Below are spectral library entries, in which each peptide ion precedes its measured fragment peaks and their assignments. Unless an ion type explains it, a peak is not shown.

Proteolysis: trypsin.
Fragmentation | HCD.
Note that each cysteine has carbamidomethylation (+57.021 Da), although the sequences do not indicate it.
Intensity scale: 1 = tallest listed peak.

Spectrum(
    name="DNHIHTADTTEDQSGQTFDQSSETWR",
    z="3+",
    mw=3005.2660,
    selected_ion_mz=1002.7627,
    peaks={159.0915: (0.147, "imm. W"), 175.1186: (0.590, "y1"), 216.0970: (0.175, "internal QS"), 244.0922: (0.157, "internal DQ"), 349.1247: (0.127, "b3-H2O"), 361.1975: (0.398, "y2"), 367.1358: (0.806, "b3"), 462.2453: (0.384, "y3"), 480.2191: (0.416, "b4"), 591.2905: (0.210, "y4"), 617.2792: (0.272, "b5"), 618.2675: (0.209, "b11++"), 675.7814: (0.340, "b12++"), 678.3200: (0.434, "y5"), 684.2910: (0.218, "y11-NH3++"), 718.3257: (0.130, "b6"), 739.8087: (0.335, "b13++"), 765.3500: (0.642, "y6"), 783.3260: (0.291, "b14++"), 802.8361: (0.139, "b15-H2O++"), 811.8396: (0.160, "b15++"), 820.3511: (0.139, "y14-NH3++"), 875.8644: (0.347, "b16++"), 876.3740: (0.510, "b16++ M+1"), 893.4100: (0.681, "y7"), 904.3846: (0.361, "b8"), 917.3832: (0.146, "b17-H2O++"), 917.8816: (0.201, "b17-NH3++"), 926.3860: (0.171, "b17++"), 926.8905: (0.222, "b17++ M+1"), 987.4334: (0.138, "b9-H2O"), 991.4168: (0.136, "y8-NH3"), 996.7623: (0.446, "precursor-H2O+++"), 999.9158: (0.186, "b18++"), 1005.4409: (0.170, "b9"), 1008.4362: (1.000, "y8"), 1155.5035: (0.738, "y9"), 1235.5294: (0.252, "b11"), 1256.5525: (0.821, "y10"), 1350.5536: (0.369, "b12"), 1367.5896: (0.162, "y11-NH3"), 1384.6172: (0.135, "y11"), 1441.6333: (0.427, "y12"), 1478.6149: (0.180, "b13"), 1528.6732: (0.367, "y13")}
)
Match probability: 99%